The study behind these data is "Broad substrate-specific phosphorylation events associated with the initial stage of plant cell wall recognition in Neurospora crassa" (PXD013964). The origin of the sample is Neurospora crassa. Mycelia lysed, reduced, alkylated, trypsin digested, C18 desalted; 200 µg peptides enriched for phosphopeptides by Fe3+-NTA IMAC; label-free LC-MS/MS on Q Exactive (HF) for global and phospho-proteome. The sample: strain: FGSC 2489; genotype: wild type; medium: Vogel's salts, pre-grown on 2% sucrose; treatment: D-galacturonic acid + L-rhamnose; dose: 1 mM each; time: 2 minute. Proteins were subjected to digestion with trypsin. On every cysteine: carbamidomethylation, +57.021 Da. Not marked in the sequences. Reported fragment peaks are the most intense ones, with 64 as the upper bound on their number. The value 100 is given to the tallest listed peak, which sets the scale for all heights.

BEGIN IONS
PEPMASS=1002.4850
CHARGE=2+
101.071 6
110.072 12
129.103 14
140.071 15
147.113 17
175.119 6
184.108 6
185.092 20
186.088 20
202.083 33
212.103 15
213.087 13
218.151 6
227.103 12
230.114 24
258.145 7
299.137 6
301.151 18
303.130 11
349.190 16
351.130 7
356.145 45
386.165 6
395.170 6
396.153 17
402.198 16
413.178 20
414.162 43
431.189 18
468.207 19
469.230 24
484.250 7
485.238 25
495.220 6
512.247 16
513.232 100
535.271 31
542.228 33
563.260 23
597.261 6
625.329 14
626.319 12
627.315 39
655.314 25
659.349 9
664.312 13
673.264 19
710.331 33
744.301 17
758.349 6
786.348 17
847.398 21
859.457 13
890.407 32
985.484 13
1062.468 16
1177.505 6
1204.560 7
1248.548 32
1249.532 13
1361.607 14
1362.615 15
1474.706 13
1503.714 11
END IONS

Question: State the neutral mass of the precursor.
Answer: 2002.955 Da, where the mass equals 2 times (m/z − 1.00728).

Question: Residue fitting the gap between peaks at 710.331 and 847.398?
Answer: For a gap of 137.067, the match is histidine (H), with residue mass 137.059.

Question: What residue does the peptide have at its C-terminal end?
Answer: That is lysine (K).

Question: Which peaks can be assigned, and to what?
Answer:
y1 147.113
y4 563.260
y5 710.331
y6 847.398
y8 1062.468
y9 1177.505
y10 1248.548
y12 1474.706
b2 230.114
b4 431.189
y1-18 129.103
y2-17 258.145
b2-18 212.103
b2-17 213.087
b3-18 299.137
b4-18 413.178
b4-17 414.162
b5-18 512.247
b5-17 513.232
b6-18 625.329
b6-17 626.319
a1 101.071
int SN 202.083
int SNV 301.151
int TSN 303.130
int TSNV 402.198
imm. H 110.072

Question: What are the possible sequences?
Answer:
- QTSNVLIADTNHFCQQK (99%)

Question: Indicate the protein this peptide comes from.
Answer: alpha-amylase (gh13-1, Q7S4K0), residues 406 to 422.

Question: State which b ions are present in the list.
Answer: b2 and b4.

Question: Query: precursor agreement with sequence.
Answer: Theory gives m/z 1002.4838; the error is then +1.2 ppm.

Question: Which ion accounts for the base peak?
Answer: The ion at m/z 513.232 is b5-17, corresponding to the first 5 residues (QTSNV), charge 1+ after loss of ammonia.